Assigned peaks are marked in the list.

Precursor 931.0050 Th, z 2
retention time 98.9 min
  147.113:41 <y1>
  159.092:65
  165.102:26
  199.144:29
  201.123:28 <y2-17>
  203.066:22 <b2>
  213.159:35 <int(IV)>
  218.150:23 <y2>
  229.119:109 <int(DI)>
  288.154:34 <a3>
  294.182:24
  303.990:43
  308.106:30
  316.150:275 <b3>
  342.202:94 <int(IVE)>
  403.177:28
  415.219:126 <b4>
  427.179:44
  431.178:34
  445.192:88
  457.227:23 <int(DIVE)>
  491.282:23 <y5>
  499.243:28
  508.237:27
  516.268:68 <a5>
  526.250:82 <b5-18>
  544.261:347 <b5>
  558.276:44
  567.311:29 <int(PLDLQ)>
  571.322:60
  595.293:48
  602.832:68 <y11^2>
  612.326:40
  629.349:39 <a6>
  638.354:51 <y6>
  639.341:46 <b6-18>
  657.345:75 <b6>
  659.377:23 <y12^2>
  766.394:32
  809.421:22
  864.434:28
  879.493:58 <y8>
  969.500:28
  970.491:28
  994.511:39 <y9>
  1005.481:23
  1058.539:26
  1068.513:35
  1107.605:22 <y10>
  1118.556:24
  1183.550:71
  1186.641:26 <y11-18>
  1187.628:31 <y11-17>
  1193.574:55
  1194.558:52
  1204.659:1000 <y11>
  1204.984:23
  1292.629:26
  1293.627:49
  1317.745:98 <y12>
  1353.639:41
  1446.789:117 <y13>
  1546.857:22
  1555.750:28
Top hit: SDIVEIPLDLQFSSVAK
Match probability: 99%
Lower-ranked matches: -
PTMs: none
Theoretical neutral mass: 1859.9880 Da
Intensity explained: 71%
Bond coverage: 12 of 16
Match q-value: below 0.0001
Measured neutral mass: 1859.995 Da
Order not shown by the fragments: S1-D2, L10-Q11, S13-V15

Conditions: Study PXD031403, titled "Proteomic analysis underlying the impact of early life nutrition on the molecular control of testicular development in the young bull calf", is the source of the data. This one is from Bos taurus. The sample: material: testes parenchyma. Digested with trypsin. The mass spectrometer used was Q Exactive, with HCD as the fragmentation method.